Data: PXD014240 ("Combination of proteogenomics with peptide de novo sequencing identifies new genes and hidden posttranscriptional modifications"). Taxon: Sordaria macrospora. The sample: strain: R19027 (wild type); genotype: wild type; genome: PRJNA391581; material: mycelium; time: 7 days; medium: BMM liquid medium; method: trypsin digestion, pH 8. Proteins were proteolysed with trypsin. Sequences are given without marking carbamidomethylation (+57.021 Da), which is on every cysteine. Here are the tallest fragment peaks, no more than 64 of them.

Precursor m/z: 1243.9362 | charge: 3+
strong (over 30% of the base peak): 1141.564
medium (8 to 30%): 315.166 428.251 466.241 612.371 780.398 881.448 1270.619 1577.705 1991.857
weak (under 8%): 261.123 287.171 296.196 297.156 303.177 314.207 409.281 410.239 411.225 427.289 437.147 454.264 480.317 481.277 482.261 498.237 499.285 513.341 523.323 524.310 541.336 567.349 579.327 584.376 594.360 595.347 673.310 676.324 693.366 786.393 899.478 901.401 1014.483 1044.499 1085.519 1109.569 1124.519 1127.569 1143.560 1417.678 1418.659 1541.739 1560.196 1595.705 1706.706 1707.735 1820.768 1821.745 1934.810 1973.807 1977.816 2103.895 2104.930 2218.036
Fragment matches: 261.12 PY internal | 287.17 a3 | 296.20 SLL-H2O internal | 297.16 b3-H2O | 303.18 y2 | 314.21 SLL internal | 315.17 b3 | 410.24 b4-H2O | 411.23 b4-NH3 | 427.29 SLLL internal | 428.25 b4 | 437.15 ECF internal | 466.24 y3 | 498.24 PMPTA internal | 513.34 a5 | 523.32 b5-H2O | 524.31 b5-NH3 | 541.34 b5 | 579.33 y4 | 584.38 a6 | 594.36 b6-H2O | 595.35 b6-NH3 | 612.37 b6 | 693.37 y5 | 780.40 y6 | 881.45 y7 | 1044.50 y8 | 1124.52 y9-NH3 | 1141.56 y9 | 1270.62 y10 | 1417.68 y11 | 1577.71 y12 | 1820.77 y14 | 1934.81 y15 | 1991.86 y16 | 2104.93 y17 | 2218.04 y18
Top hit: NSLLLAPMPTASTSQILGNNECFEPYTSNIYQR (firm, 99%)
Mods: only the fixed ones
Chemical formula: C162H253N43O54S2
Calculated mass: 3728.7814 Da
Error: +1.4 ppm
Share of listed intensity explained: 81%
Backbone bonds with an ion: 20 of 32
From protein: Ribonucleoside-diphosphate reductase (SMACR_07771, A0A8S8ZNK6)
Location: 596-628
Neutral mass: 3728.787 Da
Stretches of unproven order: N1-L3, P7-Q15, N20-E21, Q32-R33